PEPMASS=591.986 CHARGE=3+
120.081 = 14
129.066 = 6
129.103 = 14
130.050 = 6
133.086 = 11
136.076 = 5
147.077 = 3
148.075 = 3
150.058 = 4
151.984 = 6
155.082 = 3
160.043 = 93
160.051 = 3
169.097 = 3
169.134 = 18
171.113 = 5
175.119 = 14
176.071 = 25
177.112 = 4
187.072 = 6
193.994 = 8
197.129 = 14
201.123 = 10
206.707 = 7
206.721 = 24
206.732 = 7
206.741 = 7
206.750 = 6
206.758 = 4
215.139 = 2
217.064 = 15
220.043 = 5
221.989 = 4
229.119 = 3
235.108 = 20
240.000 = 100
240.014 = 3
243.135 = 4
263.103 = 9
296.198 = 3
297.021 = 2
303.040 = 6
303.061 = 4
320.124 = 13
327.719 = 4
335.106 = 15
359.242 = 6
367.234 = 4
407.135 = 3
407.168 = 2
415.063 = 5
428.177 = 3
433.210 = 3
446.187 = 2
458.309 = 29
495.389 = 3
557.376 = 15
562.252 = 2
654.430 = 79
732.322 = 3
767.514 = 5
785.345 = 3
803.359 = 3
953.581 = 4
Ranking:
- DFGLESTAGEIPVVAIR, 99%
Mods: none; Formula: C79H128N20O26; Matched intensity: 32%; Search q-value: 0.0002; Observed mass: 1772.936 Da; Order not shown by the fragments: D1-F2, S6-A8, G9-E10, A15-I16
Explained peaks: 120.081 = immonium F | 175.119 = y1 | 235.108 = a2 | 263.103 = b2 | 296.198 = PVV internal | 320.124 = b3 | 327.719 = y6(2+) | 359.242 = y3 | 367.234 = PVVA internal | 433.210 = b4 | 458.309 = y4 | 557.376 = y5 | 562.252 = b5 | 654.430 = y6 | 732.322 = b7-H2O | 767.514 = y7 | 803.359 = b8-H2O | 953.581 = y9

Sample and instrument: The sample was sourced from Homo sapiens. Conditions of this sample: material: organoid conditioned medium; treatment: forskolin; dose: 10 µM; time: 24 h secretion after 5 days differentiation; extract: 10 kDa filtrate, endogenous peptides. Protein digestion was performed with trypsin. Recorded with HCD fragmentation (instrument: Q Exactive HF).